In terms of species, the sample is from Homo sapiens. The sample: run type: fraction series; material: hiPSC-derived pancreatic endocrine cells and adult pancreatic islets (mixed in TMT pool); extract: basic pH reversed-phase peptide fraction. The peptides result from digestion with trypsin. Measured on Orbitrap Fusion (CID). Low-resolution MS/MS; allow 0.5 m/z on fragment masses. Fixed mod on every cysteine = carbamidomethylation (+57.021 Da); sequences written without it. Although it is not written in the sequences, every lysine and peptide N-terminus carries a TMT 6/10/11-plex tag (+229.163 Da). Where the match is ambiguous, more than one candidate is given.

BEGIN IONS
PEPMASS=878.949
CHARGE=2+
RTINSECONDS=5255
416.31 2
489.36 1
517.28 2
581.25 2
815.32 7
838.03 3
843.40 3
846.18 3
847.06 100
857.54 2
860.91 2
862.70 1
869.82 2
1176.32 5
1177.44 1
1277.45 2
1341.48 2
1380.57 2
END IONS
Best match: M(+15.99)GFPATTFQDIQR [90%]
Formula: C75[13C]4H122N19[15N]O23S | Monoisotopic mass: 1755.8817 Da | Species: Homo sapiens | Observed mass: 1755.883 Da | Residues whose order the peaks leave open: M1-F3, P4-D10, I11-R13
Ion assignments:
1176.32 → y(10)
581.25 → b(3)
1341.48 → b(10)
1177.44 → y(10) isotope